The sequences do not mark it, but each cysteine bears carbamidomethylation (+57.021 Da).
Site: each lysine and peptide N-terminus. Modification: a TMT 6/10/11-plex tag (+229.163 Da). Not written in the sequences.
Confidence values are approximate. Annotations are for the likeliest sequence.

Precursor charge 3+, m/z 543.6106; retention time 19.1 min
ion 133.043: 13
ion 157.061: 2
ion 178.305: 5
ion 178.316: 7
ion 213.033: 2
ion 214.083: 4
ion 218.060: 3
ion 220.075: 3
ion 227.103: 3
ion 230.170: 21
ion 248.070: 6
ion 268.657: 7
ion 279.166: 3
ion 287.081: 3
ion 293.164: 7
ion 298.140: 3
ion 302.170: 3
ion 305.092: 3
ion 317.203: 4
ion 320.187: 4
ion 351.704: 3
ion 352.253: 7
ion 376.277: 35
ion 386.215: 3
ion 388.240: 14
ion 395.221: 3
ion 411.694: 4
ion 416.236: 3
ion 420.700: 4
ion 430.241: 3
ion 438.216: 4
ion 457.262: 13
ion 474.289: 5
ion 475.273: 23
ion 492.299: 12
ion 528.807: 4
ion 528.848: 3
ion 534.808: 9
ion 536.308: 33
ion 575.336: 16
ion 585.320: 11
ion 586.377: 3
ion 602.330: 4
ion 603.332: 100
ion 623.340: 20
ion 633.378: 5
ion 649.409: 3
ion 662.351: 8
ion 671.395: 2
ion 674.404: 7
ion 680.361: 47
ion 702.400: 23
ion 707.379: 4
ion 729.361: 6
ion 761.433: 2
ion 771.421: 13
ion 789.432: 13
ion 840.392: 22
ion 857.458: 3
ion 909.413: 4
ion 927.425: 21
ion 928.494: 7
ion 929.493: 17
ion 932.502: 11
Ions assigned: 376.277 is y_1; 536.308 is y_2; 268.657 is y_2(2+); 623.340 is y_3; 680.361 is y_4; 840.392 is y_5; 420.700 is y_5(2+); 927.425 is y_6; 317.203 is b_1; 388.240 is b_2; 475.273 is b_3; 603.332 is b_4; 702.400 is b_5; 789.432 is b_6; 662.351 is y_4-H2O; 411.694 is y_5-H2O(2+); 909.413 is y_6-H2O; 457.262 is b_3-H2O; 585.320 is b_4-H2O; 771.421 is b_6-H2O; 575.336 is a_4; 674.404 is a_5; 761.433 is a_6; 218.060 is int CG; 220.075 is int SC-CO; 248.070 is int SC; 287.081 is int SCG-H2O; 305.092 is int SCG; 133.043 is Imm-C(cam); 230.170 is intact tag
Possible identities:
1) SASQVSCGSCK [99%]
PTMs: only the fixed ones; Monoisotopic mass: 1627.8064 Da; Precursor error: +2.2 ppm; Bond coverage: 10 of 10; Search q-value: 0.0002; Observed mass: 1627.810 Da; Order not fixed by the main ion series: none

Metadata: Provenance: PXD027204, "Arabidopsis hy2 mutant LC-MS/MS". Sample organism: Arabidopsis thaliana. Digestion: trypsin. The instrument was Orbitrap Fusion Lumos, and the fragmentation method was HCD.